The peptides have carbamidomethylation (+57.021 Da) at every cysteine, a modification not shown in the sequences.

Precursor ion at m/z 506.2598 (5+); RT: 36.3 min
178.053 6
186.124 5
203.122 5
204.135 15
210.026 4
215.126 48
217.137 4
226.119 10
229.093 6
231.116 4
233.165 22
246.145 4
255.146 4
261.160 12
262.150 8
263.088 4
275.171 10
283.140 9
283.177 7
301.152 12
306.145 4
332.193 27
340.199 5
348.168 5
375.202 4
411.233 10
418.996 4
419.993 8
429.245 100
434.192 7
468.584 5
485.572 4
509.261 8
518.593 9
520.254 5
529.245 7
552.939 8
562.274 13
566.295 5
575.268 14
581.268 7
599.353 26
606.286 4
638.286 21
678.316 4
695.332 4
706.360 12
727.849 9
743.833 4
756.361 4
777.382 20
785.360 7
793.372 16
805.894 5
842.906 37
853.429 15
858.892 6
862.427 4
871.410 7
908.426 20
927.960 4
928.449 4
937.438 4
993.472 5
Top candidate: GPKGPEEKKDCEVVMMIGLPGAGK (confidence 0.99)
Elemental formula: C108H183N29O34S3 | Matched intensity: 59% | Bond coverage: 15 of 23 | Organism: Homo sapiens | Order not shown by the fragments: G1-K3, P5-E6, K8-E12, G23-K24
Peak labels:
178.053 6 none
186.124 5 y_2-H2O
203.122 5 int(VM-CO)
204.135 15 y_2
210.026 4 none
215.126 48 y_5(2+)
217.137 4 none
226.119 10 int(PGA)
229.093 6 none
231.116 4 int(VM)
233.165 22 none
246.145 4 none
255.146 4 none
261.160 12 none
262.150 8 none
263.088 4 int(MM)
275.171 10 y_3
283.140 9 int(PGAG)
283.177 7 b_3
301.152 12 none
306.145 4 none
332.193 27 y_4
340.199 5 b_4
348.168 5 b_7(2+)
375.202 4 none
411.233 10 none
418.996 4 none
419.993 8 none
429.245 100 y_5
434.192 7 none
468.584 5 none
485.572 4 b_13(3+)
509.261 8 none
518.593 9 b_14(3+)
520.254 5 none
529.245 7 none
552.939 8 none
562.274 13 b_15(3+)
566.295 5 b_6
575.268 14 none
581.268 7 none
599.353 26 y_7
606.286 4 none
638.286 21 none
678.316 4 b_12(2+)
695.332 4 b_7
706.360 12 none
727.849 9 b_13(2+)
743.833 4 none
756.361 4 none
777.382 20 b_14(2+)
785.360 7 none
793.372 16 none
805.894 5 none
842.906 37 b_15(2+)
853.429 15 none
858.892 6 none
862.427 4 none
871.410 7 none
908.426 20 b_16(2+)
927.960 4 none
928.449 4 none
937.438 4 none
993.472 5 b_18(2+)
Another precursor seems to contribute: GGNFGFGDSR [z=2] - b_3 229.093, y_2 262.150, y_5 581.268, y_6 638.286, y_7 785.360

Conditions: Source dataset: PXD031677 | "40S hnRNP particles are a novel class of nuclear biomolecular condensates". Source species: Homo sapiens. The digestion used trypsin.